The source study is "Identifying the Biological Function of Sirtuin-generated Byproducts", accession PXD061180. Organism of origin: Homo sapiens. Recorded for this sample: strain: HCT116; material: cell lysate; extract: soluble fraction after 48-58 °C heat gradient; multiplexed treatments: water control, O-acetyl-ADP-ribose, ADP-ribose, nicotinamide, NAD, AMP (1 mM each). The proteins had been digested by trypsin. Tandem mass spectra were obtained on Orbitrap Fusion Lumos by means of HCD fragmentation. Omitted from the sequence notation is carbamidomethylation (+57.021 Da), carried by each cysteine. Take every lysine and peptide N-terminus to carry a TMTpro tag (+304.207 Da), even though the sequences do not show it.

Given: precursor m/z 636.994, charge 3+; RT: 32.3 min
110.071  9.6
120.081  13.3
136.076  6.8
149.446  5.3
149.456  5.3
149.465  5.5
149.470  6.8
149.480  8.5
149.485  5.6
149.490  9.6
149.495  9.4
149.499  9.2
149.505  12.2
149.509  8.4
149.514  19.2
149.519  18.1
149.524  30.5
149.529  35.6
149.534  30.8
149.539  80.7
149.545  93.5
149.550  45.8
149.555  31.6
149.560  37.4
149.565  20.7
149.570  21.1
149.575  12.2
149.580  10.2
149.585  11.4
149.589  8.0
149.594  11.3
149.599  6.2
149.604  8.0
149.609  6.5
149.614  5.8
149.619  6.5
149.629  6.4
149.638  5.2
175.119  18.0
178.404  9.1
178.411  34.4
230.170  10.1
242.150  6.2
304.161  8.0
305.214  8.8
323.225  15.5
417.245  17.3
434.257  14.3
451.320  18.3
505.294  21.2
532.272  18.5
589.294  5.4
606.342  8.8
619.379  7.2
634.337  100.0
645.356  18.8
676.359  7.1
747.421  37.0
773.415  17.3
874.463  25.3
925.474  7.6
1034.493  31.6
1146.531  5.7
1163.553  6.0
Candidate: EAELQCTQLDLER, very strong
Calculated mass: 1907.9583 Da | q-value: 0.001 | Species: Homo sapiens | Neutral mass: 1907.960 Da | Order not fixed by the main ion series: none
Assignments: [(175.12, "y1"), (304.16, "y2"), (305.21, "whole tag"), (417.25, "y3"), (434.26, "b1"), (505.29, "b2"), (532.27, "y4"), (606.34, "a3"), (634.34, "b3"), (645.36, "y5"), (747.42, "b4"), (773.42, "y6"), (874.46, "y7"), (1034.49, "y8")]